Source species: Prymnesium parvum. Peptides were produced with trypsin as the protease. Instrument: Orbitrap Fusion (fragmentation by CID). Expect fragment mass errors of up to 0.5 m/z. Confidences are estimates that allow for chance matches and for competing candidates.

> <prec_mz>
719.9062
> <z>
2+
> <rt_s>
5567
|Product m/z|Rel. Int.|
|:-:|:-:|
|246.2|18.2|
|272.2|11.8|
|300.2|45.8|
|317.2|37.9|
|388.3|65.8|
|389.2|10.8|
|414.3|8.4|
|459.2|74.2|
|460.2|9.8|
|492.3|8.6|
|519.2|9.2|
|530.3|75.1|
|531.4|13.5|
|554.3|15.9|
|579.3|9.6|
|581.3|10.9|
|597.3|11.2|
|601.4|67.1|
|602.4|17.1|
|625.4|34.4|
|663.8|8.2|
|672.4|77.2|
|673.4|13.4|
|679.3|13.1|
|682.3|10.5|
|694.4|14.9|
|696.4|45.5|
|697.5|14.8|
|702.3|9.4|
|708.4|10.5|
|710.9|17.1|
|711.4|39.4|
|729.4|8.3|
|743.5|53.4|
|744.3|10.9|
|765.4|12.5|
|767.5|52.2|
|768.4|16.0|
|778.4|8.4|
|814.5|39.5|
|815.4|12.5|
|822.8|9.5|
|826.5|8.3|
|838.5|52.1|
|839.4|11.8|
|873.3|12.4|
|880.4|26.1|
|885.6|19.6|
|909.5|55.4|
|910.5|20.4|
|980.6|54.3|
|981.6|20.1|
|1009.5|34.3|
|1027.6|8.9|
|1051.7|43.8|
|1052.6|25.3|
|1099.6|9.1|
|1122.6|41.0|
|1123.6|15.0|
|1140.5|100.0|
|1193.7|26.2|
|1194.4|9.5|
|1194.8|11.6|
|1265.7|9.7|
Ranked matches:
1. VAAVAAAAAAAAAAAAAR (confidence 99%)
Mods: none; Calculated mass: 1437.8052 Da; Precursor error: -5.1 ppm; Bond coverage: 11 of 17; Protein's organism: Prymnesium parvum; Measured neutral mass: 1437.798 Da; Order not fixed by the main ion series: V1-A5, A17-R18
Peak assignments:
- y_2, 246.2
- y_3, 317.2
- y_4, 388.3
- y_5, 459.2
- y_6, 530.3
- y_7, 601.4
- y_8, 672.4
- y_9, 743.5
- y_10, 814.5
- y_11, 885.6
- y_13, 1027.6
- b_7, 554.3
- b_8, 625.4
- b_9, 696.4
- b_10, 767.5
- b_11, 838.5
- b_12, 909.5
- b_13, 980.6
- b_14, 1051.7
- b_15, 1122.6
- b_16, 1193.7
- y_3-NH3, 300.2
- a_8, 597.3
- parent-H2O++, 711.4
- y_4 M+1, 389.2
- y_5 M+1, 460.2
- y_6 M+1, 531.4
- y_7 M+1, 602.4
- y_8 M+1, 673.4
- b_9 M+1, 697.5
- b_10 M+1, 768.4
- y_10 M+1, 815.4
- b_11 M+1, 839.4
- b_12 M+1, 910.5
- b_13 M+1, 981.6
- b_14 M+1, 1052.6
- b_15 M+1, 1123.6